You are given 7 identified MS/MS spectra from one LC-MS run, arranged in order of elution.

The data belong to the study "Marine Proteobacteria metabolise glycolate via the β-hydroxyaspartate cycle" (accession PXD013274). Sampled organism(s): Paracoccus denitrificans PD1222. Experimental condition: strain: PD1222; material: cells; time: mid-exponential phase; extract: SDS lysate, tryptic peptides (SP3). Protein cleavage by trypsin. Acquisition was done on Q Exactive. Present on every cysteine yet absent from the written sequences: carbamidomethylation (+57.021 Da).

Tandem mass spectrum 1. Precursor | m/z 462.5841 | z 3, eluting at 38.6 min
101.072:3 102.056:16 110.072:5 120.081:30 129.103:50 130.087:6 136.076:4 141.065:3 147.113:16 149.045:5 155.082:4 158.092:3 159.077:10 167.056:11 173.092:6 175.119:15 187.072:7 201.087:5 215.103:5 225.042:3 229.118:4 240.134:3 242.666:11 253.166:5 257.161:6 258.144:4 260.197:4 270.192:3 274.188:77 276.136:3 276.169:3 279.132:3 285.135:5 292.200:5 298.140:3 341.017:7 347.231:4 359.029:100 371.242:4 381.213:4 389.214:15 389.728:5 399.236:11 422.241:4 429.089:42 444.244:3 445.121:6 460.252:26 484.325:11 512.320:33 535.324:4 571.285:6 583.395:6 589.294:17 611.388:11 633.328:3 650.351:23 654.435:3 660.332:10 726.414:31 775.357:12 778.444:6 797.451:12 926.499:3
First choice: LREIVDAEADVR
Estimated confidence: 0.99
Other contenders: nothing close
Mass error: -0.4 ppm | Explained intensity: 43% | Neutral mass: 1384.730 Da
Fragment ions:
274.188 → y2
512.320 → b4
726.414 → b6
460.252 → y4
589.294 → y5
102.056 → imm(E)
175.119 → y1
389.214 → y3
797.451 → b7
775.357 → y7
611.388 → b5
484.325 → a4
399.236 → b3
660.332 → y6
571.285 → y5-H2O
583.395 → a5
257.161 → y2-NH3
253.166 → b2-NH3
371.242 → a3
926.499 → b8
158.092 → y1-NH3
270.192 → b2
Likely interfering peptide: FKDLFQK, 2+, precursor 463.26. Ions: y1 147.113, b2 276.169, y3 422.241, y4 535.324, y5 650.351, y6 778.444

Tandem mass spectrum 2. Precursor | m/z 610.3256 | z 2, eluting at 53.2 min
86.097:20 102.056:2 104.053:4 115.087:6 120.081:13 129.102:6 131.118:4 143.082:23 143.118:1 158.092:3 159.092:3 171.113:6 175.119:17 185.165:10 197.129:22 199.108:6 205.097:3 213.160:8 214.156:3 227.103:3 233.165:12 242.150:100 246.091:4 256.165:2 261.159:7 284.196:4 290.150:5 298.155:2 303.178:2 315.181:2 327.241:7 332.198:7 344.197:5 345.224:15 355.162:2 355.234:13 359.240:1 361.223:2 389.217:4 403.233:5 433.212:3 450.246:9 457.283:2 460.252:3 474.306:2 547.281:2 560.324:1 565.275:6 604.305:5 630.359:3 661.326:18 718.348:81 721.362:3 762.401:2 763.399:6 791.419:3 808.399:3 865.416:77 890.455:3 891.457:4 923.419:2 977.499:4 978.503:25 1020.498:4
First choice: AAVLFGGGSDAVR
Estimated confidence: 0.99
Other contenders: nothing close
Mass error: +0.8 ppm | Explained intensity: 76% | Neutral mass: 1218.637 Da
Fragment ions:
242.150 → b3
718.348 → y8
865.416 → y9
978.503 → y10
143.082 → b2
86.097 → imm(L/I)
661.326 → y7
175.119 → y1
345.224 → y3
355.234 → b4
120.081 → imm(F)
233.165 → int. LF-CO
185.165 → int. VL-CO
213.160 → int. VL
261.159 → int. LF
327.241 → a4
115.087 → a2
171.113 → int. AV
604.305 → y6
284.196 → int. AVL
460.252 → y4
214.156 → a3
158.092 → y1-NH3
433.212 → y9^2
205.097 → int. FG
547.281 → y5
143.118 → int. AV-CO
Likely interfering peptide: MNIDASSSTDSGVDFGAR, 3+, precursor 610.60. Ions: b2 246.091, y3 303.178, y4 450.246, y5 565.275, y7 721.362, y8 808.399, y9 923.419

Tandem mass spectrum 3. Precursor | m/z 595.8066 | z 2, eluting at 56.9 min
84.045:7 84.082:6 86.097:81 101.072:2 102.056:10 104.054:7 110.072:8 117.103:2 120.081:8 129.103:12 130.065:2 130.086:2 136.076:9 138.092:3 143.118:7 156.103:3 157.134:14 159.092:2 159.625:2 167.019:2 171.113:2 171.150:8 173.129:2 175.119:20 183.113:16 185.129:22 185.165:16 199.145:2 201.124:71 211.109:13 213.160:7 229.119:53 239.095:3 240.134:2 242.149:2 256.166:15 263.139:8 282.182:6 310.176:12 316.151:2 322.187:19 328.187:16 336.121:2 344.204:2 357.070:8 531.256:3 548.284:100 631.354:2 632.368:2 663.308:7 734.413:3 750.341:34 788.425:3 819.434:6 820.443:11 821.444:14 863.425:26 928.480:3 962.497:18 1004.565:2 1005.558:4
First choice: EVVLSDPEFR
Estimated confidence: 0.99
Other contenders: nothing close
Mass error: +0.6 ppm | Explained intensity: 71% | Neutral mass: 1189.599 Da
Fragment ions:
548.284 → y4
86.097 → imm(L/I)
201.124 → a2
229.119 → b2
750.341 → y6
863.425 → y7
175.119 → y1
322.187 → y2
962.497 → y8
328.187 → b3
185.165 → int. VL-CO
211.109 → b2-H2O
310.176 → b3-H2O
102.056 → a1
120.081 → imm(F)
171.150 → int. VV-CO
663.308 → y5
84.045 → imm(E-H2O)
213.160 → int. VL
531.256 → y4-NH3
199.145 → int. VV
316.151 → int. LSD

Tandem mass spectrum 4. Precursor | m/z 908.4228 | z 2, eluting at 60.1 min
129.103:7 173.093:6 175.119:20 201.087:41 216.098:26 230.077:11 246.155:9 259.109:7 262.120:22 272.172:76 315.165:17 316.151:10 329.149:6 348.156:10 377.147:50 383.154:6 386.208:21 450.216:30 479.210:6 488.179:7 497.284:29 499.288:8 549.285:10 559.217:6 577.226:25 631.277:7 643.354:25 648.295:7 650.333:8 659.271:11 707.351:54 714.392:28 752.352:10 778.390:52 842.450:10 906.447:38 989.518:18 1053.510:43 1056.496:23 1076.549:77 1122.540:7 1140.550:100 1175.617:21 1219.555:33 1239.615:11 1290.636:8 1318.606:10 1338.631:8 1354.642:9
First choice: AEFNDVSFQAGTVGM[Oxidation]AR
Estimated confidence: 0.99
Other contenders: nothing close
Mass error: +2.9 ppm | Explained intensity: 69% | Neutral mass: 1814.831 Da
Fragment ions:
1140.550 → y11
1076.549 → y11-CH4SO
707.351 → y7
778.390 → y8
377.147 → int. FND
1053.510 → y10
201.087 → b2
906.447 → y9
450.216 → y4
714.392 → y8-CH4SO
643.354 → y7-CH4SO
577.226 → b5
262.120 → int. FN
1175.617 → y12-CH4SO
175.119 → y1
989.518 → y10-CH4SO
659.271 → b6-NH3
1239.615 → y12
230.077 → int. ND
842.450 → y9-CH4SO
348.156 → b3
549.285 → y5
246.155 → y2
1354.642 → y13
650.333 → y6
1122.540 → y11-H2O
173.093 → a2
559.217 → b5-H2O
Likely interfering peptide: SQVALVYGQMNEPPGAR, 2+, precursor 908.95. Ions: b2 216.098, b3 315.165, y5 497.284, b5 499.288, y10 1056.496, y11 1219.555

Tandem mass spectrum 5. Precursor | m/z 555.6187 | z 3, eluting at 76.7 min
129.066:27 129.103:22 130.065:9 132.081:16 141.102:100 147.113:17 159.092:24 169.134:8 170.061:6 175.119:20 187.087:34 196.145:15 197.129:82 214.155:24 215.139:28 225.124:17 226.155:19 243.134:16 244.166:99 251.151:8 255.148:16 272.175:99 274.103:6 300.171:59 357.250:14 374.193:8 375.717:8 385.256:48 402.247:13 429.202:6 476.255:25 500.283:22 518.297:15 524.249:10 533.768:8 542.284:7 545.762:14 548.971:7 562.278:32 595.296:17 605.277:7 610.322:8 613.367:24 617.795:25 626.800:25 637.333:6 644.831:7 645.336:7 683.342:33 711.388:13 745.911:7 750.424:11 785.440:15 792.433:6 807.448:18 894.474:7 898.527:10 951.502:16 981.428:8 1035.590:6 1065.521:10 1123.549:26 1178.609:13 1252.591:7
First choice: LWLEGDGSGHLDLPR
Estimated confidence: 0.99
Other contenders: nothing close
Mass error: +1.5 ppm | Explained intensity: 46% | Neutral mass: 1663.834 Da
Fragment ions:
272.175 → y2
300.171 → b2
385.256 → y3
683.342 → y13^2
562.278 → y11^2
215.139 → int. LE-CO
1123.549 → y11
626.800 → y12^2
476.255 → y9^2
617.795 → y12-H2O^2
159.092 → imm(W)
613.367 → y5
500.283 → y4
175.119 → y1
807.448 → y7
225.124 → int. LE-H2O
243.134 → int. LE
255.148 → y2-NH3
951.502 → y9
750.424 → y6
375.717 → y6^2
251.151 → int. HL
533.768 → y10^2
1252.591 → y12
894.474 → y8

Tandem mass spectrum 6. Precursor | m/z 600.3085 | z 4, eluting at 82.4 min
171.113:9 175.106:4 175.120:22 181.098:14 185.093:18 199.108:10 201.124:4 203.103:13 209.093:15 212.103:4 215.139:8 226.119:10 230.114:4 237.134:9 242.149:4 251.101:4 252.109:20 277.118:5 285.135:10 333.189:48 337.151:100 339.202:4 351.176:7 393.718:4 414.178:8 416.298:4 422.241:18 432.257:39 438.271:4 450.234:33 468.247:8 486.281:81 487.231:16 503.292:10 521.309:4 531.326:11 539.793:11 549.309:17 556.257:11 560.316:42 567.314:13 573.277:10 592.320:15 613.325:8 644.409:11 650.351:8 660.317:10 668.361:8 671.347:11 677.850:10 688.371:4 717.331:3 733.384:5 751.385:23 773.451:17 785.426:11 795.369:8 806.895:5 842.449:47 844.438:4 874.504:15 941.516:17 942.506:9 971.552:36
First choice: EPQLVTTQFEFHVGPQGAVGTR
Estimated confidence: 0.99
Other contenders: nothing close
Mass error: -1.2 ppm | Explained intensity: 64% | Neutral mass: 2397.205 Da
Fragment ions:
337.151 → b3-H2O
333.189 → y3
842.449 → y9
560.316 → y6
432.257 → y4
450.234 → b4-H2O
751.385 → y14^2
175.120 → y1
185.093 → int. TT-H2O
941.516 → y10
549.309 → b5-H2O
209.093 → b2-H2O
567.314 → b5
203.103 → int. TT
785.426 → y8
539.793 → y11^2
671.347 → y7-NH3
226.119 → int. PQ
503.292 → y5
199.108 → a2
285.135 → int. FH
677.850 → y13^2
171.113 → int. AV
237.134 → int. HV
414.178 → int. EFH
650.351 → b6-H2O
468.247 → b4
668.361 → b6
613.325 → y12^2
277.118 → int. FE
806.895 → y15-NH3^2
339.202 → int. PQL
688.371 → y7
212.103 → int. TQ-H2O
201.124 → int. VT
242.149 → int. QL
230.114 → int. TQ
175.106 → int. TT-CO
438.271 → int. PQLV

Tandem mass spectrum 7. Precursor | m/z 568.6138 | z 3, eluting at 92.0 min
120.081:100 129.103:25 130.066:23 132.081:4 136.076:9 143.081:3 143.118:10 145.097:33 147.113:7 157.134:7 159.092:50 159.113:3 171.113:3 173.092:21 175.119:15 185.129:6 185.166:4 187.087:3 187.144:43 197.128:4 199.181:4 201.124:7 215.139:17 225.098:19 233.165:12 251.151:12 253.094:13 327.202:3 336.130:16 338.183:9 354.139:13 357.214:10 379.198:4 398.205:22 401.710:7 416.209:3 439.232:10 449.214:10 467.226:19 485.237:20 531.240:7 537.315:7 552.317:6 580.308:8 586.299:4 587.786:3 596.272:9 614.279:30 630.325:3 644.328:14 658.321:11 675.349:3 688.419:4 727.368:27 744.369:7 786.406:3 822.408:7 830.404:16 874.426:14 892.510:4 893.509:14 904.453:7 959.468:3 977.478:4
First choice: TADKDLWFLESHLE
Estimated confidence: 0.99
Other contenders: nothing close
Mass error: -0.4 ppm | Explained intensity: 57% | Neutral mass: 1702.820 Da
Fragment ions:
120.081 → imm(F)
159.092 → imm(W)
145.097 → a2
614.279 → y5
727.368 → y6
398.205 → y3
173.092 → b2
485.237 → y4
225.098 → int. SH
467.226 → y4-H2O
830.404 → b7
336.130 → int. ESH-H2O
644.328 → b6
874.426 → y7
354.139 → int. ESH
251.151 → int. HL
357.214 → int. KDL
596.272 → y5-H2O
338.183 → int. SHL
531.240 → b5
977.478 → b8
959.468 → b8-H2O
416.209 → b4